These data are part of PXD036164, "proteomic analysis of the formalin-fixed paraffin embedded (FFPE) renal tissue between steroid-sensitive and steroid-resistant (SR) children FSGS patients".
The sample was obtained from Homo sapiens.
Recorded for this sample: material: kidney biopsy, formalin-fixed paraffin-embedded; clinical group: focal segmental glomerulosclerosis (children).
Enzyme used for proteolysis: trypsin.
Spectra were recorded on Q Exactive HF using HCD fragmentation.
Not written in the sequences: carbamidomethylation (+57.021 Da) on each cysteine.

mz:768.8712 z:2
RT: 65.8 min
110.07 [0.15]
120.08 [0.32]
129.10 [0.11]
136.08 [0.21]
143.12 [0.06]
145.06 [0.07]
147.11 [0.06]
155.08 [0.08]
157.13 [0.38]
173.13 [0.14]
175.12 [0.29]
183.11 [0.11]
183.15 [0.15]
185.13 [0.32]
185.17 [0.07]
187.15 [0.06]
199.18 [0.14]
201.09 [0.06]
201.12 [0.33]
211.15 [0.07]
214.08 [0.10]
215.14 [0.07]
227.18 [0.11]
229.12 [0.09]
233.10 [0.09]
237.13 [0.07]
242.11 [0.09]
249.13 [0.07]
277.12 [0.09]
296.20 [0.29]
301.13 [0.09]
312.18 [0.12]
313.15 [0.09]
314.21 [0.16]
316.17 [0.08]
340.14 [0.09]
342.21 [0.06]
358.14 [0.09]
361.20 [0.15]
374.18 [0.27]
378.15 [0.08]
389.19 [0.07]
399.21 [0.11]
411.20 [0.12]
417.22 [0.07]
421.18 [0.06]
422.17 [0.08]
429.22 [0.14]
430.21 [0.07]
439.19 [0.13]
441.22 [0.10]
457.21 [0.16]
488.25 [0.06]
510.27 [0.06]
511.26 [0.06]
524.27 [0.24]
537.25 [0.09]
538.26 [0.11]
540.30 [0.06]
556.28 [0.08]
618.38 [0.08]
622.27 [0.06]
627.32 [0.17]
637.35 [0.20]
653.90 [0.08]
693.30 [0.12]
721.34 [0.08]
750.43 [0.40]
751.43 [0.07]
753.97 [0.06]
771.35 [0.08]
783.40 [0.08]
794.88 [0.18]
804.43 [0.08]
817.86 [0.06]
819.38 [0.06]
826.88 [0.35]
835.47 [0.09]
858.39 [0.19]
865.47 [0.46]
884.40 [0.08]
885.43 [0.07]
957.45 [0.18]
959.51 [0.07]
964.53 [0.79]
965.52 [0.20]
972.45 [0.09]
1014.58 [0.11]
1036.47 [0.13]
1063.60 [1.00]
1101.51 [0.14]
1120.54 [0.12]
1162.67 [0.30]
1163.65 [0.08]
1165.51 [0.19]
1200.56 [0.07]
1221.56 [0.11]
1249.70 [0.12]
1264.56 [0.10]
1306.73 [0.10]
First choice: AIMTYVSSFYHAF
Est. probability: 0.98
Modifications: none | Monoisotopic mass: 1535.7119 Da | Precursor error: +10.4 ppm | Explained intensity: 18% | Cleavages seen: 9 of 12 | Measured neutral mass: 1535.728 Da
Identified fragments: [(157.13, "a2"), (120.08, "Imm-F"), (185.13, "b2"), (374.18, "y3"), (136.08, "Imm-Y"), (858.39, "y7"), (957.45, "y8"), (110.07, "Imm-H"), (399.21, "b4-H2O"), (1221.56, "y10"), (537.25, "y4"), (771.35, "y6"), (316.17, "b3"), (417.22, "b4"), (237.13, "y2")]